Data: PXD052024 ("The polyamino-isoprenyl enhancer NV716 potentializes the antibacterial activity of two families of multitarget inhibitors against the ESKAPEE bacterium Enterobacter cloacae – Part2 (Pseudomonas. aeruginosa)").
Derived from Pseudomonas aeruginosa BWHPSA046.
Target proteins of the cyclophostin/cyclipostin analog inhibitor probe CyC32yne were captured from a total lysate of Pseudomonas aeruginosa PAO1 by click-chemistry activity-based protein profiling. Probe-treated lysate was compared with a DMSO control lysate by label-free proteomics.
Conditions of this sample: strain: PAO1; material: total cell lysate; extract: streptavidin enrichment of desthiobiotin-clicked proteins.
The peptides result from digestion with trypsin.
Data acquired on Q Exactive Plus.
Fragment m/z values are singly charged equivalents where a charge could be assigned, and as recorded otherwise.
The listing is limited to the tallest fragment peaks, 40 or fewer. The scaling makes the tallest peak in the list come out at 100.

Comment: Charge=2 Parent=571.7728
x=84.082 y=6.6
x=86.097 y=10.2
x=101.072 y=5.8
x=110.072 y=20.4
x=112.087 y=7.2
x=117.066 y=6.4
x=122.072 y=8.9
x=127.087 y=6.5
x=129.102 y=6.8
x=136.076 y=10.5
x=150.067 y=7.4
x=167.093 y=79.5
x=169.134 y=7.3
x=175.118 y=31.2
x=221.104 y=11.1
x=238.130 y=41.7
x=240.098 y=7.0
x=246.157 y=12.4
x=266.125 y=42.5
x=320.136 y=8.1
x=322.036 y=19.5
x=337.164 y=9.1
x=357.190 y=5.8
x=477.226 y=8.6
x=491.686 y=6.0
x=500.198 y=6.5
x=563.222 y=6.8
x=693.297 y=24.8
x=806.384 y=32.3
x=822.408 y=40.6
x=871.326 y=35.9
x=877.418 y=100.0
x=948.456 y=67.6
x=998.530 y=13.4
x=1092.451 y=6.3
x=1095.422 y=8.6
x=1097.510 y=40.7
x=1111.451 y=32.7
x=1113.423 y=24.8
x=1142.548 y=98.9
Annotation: y1 +R (175.118) | y2 +A (246.157) | y4 +AC[+57.0215] (477.226) | y6 +SE (693.297) | y7 +I (806.384) | y8 +A (877.418) | y9 +A (948.456) | b2 +H[+57.0215]A (266.125) | b3 +A (337.164) | a1 (167.093) | a2 (238.130) | imm L/I (86.097) | imm H (110.072) | imm R-NH3 (112.087)
Sequence: H[+57.0215]AAISEAC[+57.0215]AR
Estimated probability: 0.80
Alternatives: [+57.0215]-HAAISEAC[+57.0215]AR (prob. 0.10)
Localization is not certain.
Protein's organism: Pseudomonas aeruginosa